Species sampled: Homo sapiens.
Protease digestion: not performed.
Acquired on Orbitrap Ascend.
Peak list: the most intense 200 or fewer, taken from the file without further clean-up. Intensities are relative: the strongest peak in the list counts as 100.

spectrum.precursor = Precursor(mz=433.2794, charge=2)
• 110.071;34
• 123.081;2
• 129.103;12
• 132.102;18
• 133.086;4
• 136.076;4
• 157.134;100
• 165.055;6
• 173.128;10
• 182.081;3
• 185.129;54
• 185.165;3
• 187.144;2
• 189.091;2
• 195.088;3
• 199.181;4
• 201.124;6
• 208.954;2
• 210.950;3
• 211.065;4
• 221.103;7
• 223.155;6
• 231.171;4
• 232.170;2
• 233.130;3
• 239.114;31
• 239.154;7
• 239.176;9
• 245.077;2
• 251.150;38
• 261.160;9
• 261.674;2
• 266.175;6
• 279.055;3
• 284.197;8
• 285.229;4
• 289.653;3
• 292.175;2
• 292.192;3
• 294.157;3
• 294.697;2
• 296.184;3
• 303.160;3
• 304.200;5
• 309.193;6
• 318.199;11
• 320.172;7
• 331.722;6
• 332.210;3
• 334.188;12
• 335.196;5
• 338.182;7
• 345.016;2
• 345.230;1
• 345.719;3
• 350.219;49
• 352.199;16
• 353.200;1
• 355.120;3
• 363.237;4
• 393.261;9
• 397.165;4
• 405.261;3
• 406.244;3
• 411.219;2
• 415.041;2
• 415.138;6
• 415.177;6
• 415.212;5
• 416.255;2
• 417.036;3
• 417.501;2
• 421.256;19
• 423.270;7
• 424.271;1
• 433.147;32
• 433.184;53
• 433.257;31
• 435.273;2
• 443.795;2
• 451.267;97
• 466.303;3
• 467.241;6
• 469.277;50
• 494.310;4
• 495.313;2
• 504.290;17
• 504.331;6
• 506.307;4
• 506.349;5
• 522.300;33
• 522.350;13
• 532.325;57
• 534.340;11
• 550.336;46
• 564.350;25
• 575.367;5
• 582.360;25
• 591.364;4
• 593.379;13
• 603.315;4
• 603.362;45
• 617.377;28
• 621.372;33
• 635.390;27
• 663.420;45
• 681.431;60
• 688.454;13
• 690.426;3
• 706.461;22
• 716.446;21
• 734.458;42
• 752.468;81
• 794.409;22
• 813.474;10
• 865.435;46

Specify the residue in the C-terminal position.
It is leucine or isoleucine (L/I).

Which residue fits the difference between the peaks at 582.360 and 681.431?
Here the gap is 99.071, a match for valine (V) with its residue mass of 99.068.

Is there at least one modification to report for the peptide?
No reportable modification.

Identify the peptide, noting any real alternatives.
{"LAVLHTVL": 0.99}

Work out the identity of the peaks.
110.071 = immonium H, 132.102 = y1, 157.134 = a2, 173.128 = int. TV-CO, 185.129 = b2, 201.124 = int. TV, 221.103 = int. HT-H2O, 223.155 = int. LH-CO, 231.171 = y2, 239.114 = int. HT, 251.150 = int. LH, 284.197 = b3, 309.193 = b6-H2O 2+, 318.199 = b6 2+, 320.172 = int. HTV-H2O, 332.210 = y6-H2O 2+, 334.188 = int. LHT-H2O, 338.182 = int. HTV, 350.219 = int. VLH, 352.199 = int. LHT, 353.200 = int. LHT 13C, 421.256 = int. AVLH, 451.267 = y4-H2O, 469.277 = y4, 506.349 = a5, 534.340 = b5, 564.350 = y5-H2O, 582.360 = y5, 617.377 = b6-H2O, 635.390 = b6, 663.420 = y6-H2O, 681.431 = y6, 706.461 = a7, 716.446 = b7-H2O, 734.458 = b7, 752.468 = y7

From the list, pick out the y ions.
y1, y2, y4, y5, y6 and y7.

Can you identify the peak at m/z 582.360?
At m/z 582.360: y5, corresponding to the last 5 residues (LHTVL), charge 1+.

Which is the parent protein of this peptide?
Autophagy-related protein 101 (ATG101, Q9BSB4), residues 22 to 29.